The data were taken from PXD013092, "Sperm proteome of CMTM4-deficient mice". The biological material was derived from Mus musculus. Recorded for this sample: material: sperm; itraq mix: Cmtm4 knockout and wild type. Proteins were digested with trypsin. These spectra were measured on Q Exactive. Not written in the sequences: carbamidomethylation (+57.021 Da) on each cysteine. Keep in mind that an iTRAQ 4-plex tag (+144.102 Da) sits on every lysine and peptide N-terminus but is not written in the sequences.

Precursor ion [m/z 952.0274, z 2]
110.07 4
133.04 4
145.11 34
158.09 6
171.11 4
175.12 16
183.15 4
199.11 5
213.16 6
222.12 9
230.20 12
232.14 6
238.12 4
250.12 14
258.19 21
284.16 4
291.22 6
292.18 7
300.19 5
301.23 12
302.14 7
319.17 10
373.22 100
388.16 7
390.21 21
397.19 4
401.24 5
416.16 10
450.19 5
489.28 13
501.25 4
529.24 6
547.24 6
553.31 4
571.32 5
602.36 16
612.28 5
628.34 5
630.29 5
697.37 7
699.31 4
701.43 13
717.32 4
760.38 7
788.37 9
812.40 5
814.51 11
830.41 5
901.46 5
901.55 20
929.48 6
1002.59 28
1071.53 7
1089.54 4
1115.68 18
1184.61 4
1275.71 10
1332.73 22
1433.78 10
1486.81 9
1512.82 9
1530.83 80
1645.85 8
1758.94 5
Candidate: LDPTGCLTSLVLVASGR (prob. 99%)
Modifications: only the fixed ones; Elemental formula: C79[13C]3H143N22[15N]O26S; Matched intensity: 81%; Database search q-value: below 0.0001; Source protein: Alpha-mannosidase 2C1 (Man2c1, Q91W89); Protein positions: 697-713; Protein's organism: Mus musculus; Neutral mass: 1902.040 Da
Fragment matches: Imm-C(cam) (133.04); tag ion (145.11); y1-17 (158.09); int VA (171.11); y1 (175.12); int PT (199.11); int LV (213.16); a1 (230.20); y2 (232.14); b1 (258.19); int SLV (300.19); y3-17 (302.14); y3 (319.17); b2 (373.22); y4 (390.21); int TSLV (401.24); int PTGC (416.16); y5 (489.28); int PTGCL (529.24); b4-18 (553.31); b4 (571.32); y6 (602.36); b5 (628.34); int PTGCLT (630.29); y7 (701.43); a6 (760.38); b6 (788.37); y8 (814.51); b7 (901.46); y9 (901.55); y10 (1002.59); b9-18 (1071.53); b9 (1089.54); y11 (1115.68); b10-18 (1184.61); y12 (1275.71); y13 (1332.73); y14 (1433.78); y15-18 (1512.82); y15 (1530.83); y16 (1645.85)